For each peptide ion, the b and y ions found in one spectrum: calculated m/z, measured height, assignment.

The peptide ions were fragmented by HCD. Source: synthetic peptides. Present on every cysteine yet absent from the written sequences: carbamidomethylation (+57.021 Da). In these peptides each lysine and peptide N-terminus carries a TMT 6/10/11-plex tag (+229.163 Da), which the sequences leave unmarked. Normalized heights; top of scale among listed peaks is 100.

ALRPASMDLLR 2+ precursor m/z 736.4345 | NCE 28
-----
175.119 : 85.01 y1
288.203 : 8.00 y2
301.207 : 17.00 b1
401.287 : 97.02 y3
414.291 : 12.00 b2
516.314 : 4.00 y4
536.295 : 56.01 b8²⁺
570.393 : 13.00 b3
586.334 : 4.00 y10²⁺
592.837 : 18.01 b9²⁺
649.379 : 16.00 b10²⁺
902.476 : 42.99 y8
956.555 : 8.00 b7
1071.582 : 100.00 b8
1184.666 : 17.00 b9
1297.750 : 34.01 b10
-----

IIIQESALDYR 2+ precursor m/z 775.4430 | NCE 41
-----
175.119 : 21.00 y1
338.182 : 100.00 y2
343.254 : 37.01 b1
453.209 : 2.00 y3
456.338 : 30.00 b2
569.422 : 15.00 b3
637.330 : 2.00 y5
697.481 : 10.00 b4
724.362 : 6.00 y6
826.524 : 6.00 b5
853.405 : 2.00 y7
913.556 : 5.00 b6
981.464 : 3.00 y8
984.593 : 3.00 b7
1094.548 : 5.00 y9
1207.632 : 5.00 y10
1212.704 : 3.00 b9
-----

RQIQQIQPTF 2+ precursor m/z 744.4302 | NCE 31
-----
166.086 : 3.00 y1
267.134 : 23.00 y2
364.187 : 46.00 y3
386.271 : 5.00 b1
442.269 : 39.99 b5²⁺
498.811 : 32.01 b6²⁺
562.841 : 100.00 b7²⁺
611.367 : 8.00 b8²⁺
627.414 : 4.00 b3
661.891 : 22.00 b9²⁺
755.473 : 12.00 b4
883.531 : 22.00 b5
996.615 : 33.01 b6
1124.674 : 96.00 b7
-----

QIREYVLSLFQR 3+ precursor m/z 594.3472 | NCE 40
-----
120.081 : 85.99 F immonium
175.119 : 85.99 y1
303.178 : 12.00 y2
314.211 : 31.01 b3²⁺
358.229 : 37.99 b1
378.732 : 18.99 b4²⁺
450.246 : 22.00 y3
460.264 : 22.00 b5²⁺
471.313 : 25.00 b2
509.798 : 35.01 b6²⁺
563.330 : 18.99 y4
566.340 : 38.99 b7²⁺
609.856 : 100.00 b8²⁺
627.414 : 1.00 b3
650.362 : 72.02 y5
655.864 : 3.00 y10²⁺
666.398 : 31.01 b9²⁺
712.406 : 9.00 y11²⁺
739.932 : 9.00 b10²⁺
756.457 : 2.00 b4
763.446 : 77.98 y6
803.961 : 13.00 b11²⁺
862.515 : 31.01 y7
919.520 : 5.00 b5
1018.588 : 9.00 b6
1025.578 : 27.00 y8
1131.672 : 5.00 b7
1154.620 : 20.00 y9
1218.704 : 15.00 b8
1331.788 : 5.00 b9
1423.806 : 1.00 y11
1478.857 : 1.00 b10
-----

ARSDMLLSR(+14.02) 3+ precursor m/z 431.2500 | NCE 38
-----
189.135 : 60.01 y1
229.158 : 21.00 b2²⁺
272.674 : 5.00 b3²⁺
276.167 : 35.01 y2
301.207 : 9.00 b1
330.187 : 100.00 b4²⁺
389.251 : 58.98 y3
395.708 : 20.00 b5²⁺
452.250 : 21.00 b6²⁺
502.335 : 40.99 y4
508.792 : 7.00 b7²⁺
633.375 : 41.99 y5
748.402 : 9.00 y6
835.434 : 10.00 y7
903.492 : 6.00 b6
-----

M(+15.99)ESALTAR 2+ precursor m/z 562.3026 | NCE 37
-----
175.119 : 100.00 y1
246.156 : 12.00 y2
347.204 : 5.00 y3
377.206 : 6.00 b1
460.288 : 4.00 y4
506.248 : 3.00 b2
531.325 : 18.01 y5
593.280 : 5.00 b3
618.357 : 35.01 y6
664.317 : 25.00 b4
747.400 : 42.99 y7
777.401 : 18.99 b5
878.449 : 10.00 b6
949.486 : 6.00 b7
-----

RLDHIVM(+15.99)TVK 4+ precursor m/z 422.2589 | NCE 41
-----
193.639 : 2.00 b1²⁺
251.152 : 5.00 b4³⁺
307.695 : 100.00 b3²⁺
376.224 : 64.99 b4²⁺
376.276 : 70.02 y1
386.271 : 4.00 b1
432.766 : 31.01 b5²⁺
475.344 : 15.00 y2
482.301 : 12.00 b6²⁺
555.818 : 1.00 b7²⁺
576.392 : 7.00 y3
614.382 : 21.00 b3
751.441 : 17.00 b4
864.525 : 1.00 b5
-----

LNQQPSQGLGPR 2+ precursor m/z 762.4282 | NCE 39
-----
175.119 : 41.99 y1
272.172 : 22.00 y2
329.193 : 28.00 y3
343.254 : 100.00 b1
442.277 : 10.00 y4
457.297 : 73.00 b2
499.299 : 45.00 y5
585.356 : 64.99 b3
627.357 : 5.00 y6
713.414 : 81.98 b4
811.442 : 66.02 y8
897.499 : 8.00 b6
939.501 : 14.00 y9
1025.558 : 4.00 b7
1067.559 : 8.00 y10
1082.579 : 7.00 b8
1181.602 : 12.00 y11
1195.663 : 4.00 b9
1349.737 : 7.00 b11
-----

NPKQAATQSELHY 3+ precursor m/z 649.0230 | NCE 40
-----
182.081 : 12.00 y1
319.140 : 100.00 y2
344.213 : 58.98 b1
399.766 : 22.00 b3²⁺
432.224 : 7.00 y3
441.266 : 3.00 b2
463.795 : 39.99 b4²⁺
499.313 : 58.98 b5²⁺
534.832 : 70.02 b6²⁺
585.356 : 58.98 b7²⁺
649.385 : 85.01 b8²⁺
692.901 : 68.02 b9²⁺
757.422 : 85.99 b10²⁺
798.524 : 5.00 b3
813.964 : 8.00 b11²⁺
997.620 : 4.00 b5
1068.657 : 4.00 b6
-----

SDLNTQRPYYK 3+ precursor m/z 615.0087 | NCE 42
-----
317.202 : 13.00 b1
376.276 : 49.00 y1
400.231 : 7.00 y4²⁺
432.229 : 100.00 b2
478.282 : 3.00 y5²⁺
522.785 : 26.00 b7²⁺
539.339 : 54.00 y2
542.311 : 4.00 y6²⁺
545.313 : 42.99 b3
571.312 : 3.00 b8²⁺
592.835 : 5.00 y7²⁺
649.856 : 7.00 y8²⁺
652.843 : 3.00 b9²⁺
659.356 : 50.00 b4
702.402 : 28.00 y3
706.398 : 38.99 y9²⁺
734.375 : 6.00 b10²⁺
760.404 : 17.00 b5
763.912 : 6.00 y10²⁺
799.455 : 89.99 y4
888.462 : 13.00 b6
-----

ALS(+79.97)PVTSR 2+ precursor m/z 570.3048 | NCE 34
-----
175.119 : 23.00 y1
262.151 : 12.00 y2
301.207 : 18.01 b1
363.199 : 18.99 y3
414.291 : 12.00 b2
559.320 : 100.00 y5
581.290 : 2.00 b3
777.411 : 6.00 b5
-----

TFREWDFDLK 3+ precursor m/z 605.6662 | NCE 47
-----
317.697 : 28.00 b3²⁺
331.218 : 56.01 b1
376.276 : 93.02 y1
382.219 : 11.00 b4²⁺
475.258 : 5.00 b5²⁺
478.286 : 37.01 b2
489.360 : 100.00 y2
532.772 : 54.98 b6²⁺
604.387 : 36.01 y3
606.306 : 8.00 b7²⁺
634.387 : 8.00 b3
663.819 : 37.01 b8²⁺
751.455 : 26.00 y4
763.430 : 6.00 b4
866.482 : 12.00 y5
949.509 : 3.00 b5
1052.561 : 8.00 y6
1064.536 : 21.00 b6
1181.604 : 5.00 y7
1326.632 : 10.00 b8
-----

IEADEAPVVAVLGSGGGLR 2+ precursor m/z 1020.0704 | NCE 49
-----
175.119 : 52.98 y1
288.203 : 4.00 y2
343.254 : 58.01 b1
345.224 : 4.00 y3
402.246 : 4.00 y4
459.267 : 9.00 y5
472.297 : 54.98 b2
543.334 : 18.99 b3
546.299 : 7.00 y6
603.321 : 9.00 y7
658.361 : 100.00 b4
716.405 : 6.00 y8
787.404 : 66.02 b5
815.473 : 4.00 y9
858.441 : 66.02 b6
886.510 : 6.00 y10
955.493 : 8.00 b7
1054.562 : 10.00 b8
1181.700 : 9.00 y13
1252.737 : 6.00 y14
1381.780 : 6.00 y15
1567.844 : 3.00 y17
-----